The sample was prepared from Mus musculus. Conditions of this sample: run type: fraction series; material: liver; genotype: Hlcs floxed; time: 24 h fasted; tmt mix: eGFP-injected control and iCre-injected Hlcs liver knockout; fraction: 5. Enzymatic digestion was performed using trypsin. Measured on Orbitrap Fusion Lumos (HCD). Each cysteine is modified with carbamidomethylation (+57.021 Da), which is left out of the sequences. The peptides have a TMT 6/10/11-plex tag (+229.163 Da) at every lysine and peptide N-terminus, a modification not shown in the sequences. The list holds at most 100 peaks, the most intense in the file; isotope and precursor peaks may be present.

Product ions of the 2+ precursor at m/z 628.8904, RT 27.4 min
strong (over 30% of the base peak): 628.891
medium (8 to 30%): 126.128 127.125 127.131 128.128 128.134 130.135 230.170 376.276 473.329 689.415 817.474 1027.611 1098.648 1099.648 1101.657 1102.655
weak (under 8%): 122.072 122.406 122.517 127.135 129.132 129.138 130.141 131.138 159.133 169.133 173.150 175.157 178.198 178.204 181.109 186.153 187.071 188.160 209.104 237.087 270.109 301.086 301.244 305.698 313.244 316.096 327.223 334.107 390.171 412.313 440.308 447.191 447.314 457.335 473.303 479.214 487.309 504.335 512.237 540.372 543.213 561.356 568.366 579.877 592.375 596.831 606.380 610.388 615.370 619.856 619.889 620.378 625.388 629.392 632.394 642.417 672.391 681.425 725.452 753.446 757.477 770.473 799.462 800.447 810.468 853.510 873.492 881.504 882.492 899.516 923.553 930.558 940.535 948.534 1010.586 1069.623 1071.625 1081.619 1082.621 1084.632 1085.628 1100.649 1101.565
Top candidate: PIQGQQK
Estimated confidence: almost certain
Calculated mass: 1255.7654 Da
Mass error: +0.7 ppm
Intensity explained: 64%
Bonds covered: 6 of 6
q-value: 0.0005
Protein: Succinate dehydrogenase [ubiquinone] flavoprotein subunit, mitochondrial (Sdha, Q8K2B3)
Position in protein: 609-615
Taxon: Mus musculus
Precursor neutral mass: 1255.766 Da
Stretches of unproven order: none
Interpreted peaks: 376.276 y1, 504.335 y2, 632.394 y3, 689.415 y4, 817.474 y5, 930.558 y6, 327.223 b1, 440.308 b2, 568.366 b3, 625.388 b4, 753.446 b5, 881.504 b6, 487.309 y2-NH3, 615.370 y3-NH3, 672.391 y4-NH3, 800.447 y5-NH3, 412.313 a2, 540.372 a3, 725.452 a5, 853.510 a6, 619.889 prec-H2O^2+, 620.378 prec-NH3^2+, 628.891 prec^2+, 230.170 cleaved tag, 126.128 reporter ion, 127.125 reporter ion, 127.131 reporter ion, 127.135 reporter ion, 128.128 reporter ion, 128.134 reporter ion, 129.132 reporter ion, 129.138 reporter ion, 130.135 reporter ion, 130.141 reporter ion, 131.138 reporter ion, 629.392 prec^2+ M+1